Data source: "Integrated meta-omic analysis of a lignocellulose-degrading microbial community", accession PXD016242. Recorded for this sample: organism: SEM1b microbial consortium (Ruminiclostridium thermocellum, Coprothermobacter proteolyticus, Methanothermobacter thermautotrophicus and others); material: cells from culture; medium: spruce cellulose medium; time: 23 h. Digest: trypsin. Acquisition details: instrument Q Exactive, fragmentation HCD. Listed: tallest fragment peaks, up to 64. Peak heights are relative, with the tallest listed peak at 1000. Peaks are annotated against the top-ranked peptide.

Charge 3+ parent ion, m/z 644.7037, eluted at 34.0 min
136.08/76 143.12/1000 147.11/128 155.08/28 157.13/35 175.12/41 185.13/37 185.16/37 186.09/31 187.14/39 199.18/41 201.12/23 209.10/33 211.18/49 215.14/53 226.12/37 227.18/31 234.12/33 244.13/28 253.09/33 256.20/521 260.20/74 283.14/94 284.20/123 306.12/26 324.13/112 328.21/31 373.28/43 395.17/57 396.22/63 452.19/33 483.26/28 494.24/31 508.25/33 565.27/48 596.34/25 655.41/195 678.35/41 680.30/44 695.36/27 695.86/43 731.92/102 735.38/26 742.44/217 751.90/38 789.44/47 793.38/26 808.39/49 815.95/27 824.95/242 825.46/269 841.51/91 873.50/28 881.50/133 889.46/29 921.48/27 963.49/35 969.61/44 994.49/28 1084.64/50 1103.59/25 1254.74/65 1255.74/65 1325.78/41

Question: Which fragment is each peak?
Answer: y1 +K (147.11), y2 +I (260.20), y3 +L (373.28), y3++ (187.14), y6 +PGQ (655.41), y6++ (328.21), y7 +S (742.44), y8 +V (841.51), y9 +K (969.61), y10 +D (1084.64), y12 +GL (1254.74), y13 +A (1325.78), y14++ +H (731.92), y15++ +D (789.44), y16++ +A (824.95), y17++ +L (881.50), b2 +(cam)-IL (284.20), b6 (678.35), b7 +G (735.38), b9 +LD (963.49), y16-H2O++ (815.95), a1 (143.12), a2 (256.20), int(PG) (155.08), int(LA-CO) (157.13), int(LA) (185.13), int(GQ) (186.09), int(LI-CO) (199.18), int(HA) (209.10), int(LI) (227.18), int(DK) (244.13), int(DH) (253.09), int(PGQ) (283.14), int(ADH) (324.13), int(ADHA) (395.17), int(PGQL) (396.22), y16++ M+1 (825.46), y12 M+1 (1255.74)

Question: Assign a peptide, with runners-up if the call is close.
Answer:
#1 (cam)-ILADHAGLDKVSPGQLIK	probable, 85%

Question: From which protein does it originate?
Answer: 3-isopropylmalate dehydratase large subunit (leuC, A3DHI4, Acetivibrio thermocellus), residues 9 to 26.

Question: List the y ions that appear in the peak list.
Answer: y1, y2, y3, y6, y7, y8, y9, y10, y12, y13, y14, y15, y16 and y17.

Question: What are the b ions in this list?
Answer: b2, b6, b7 and b9.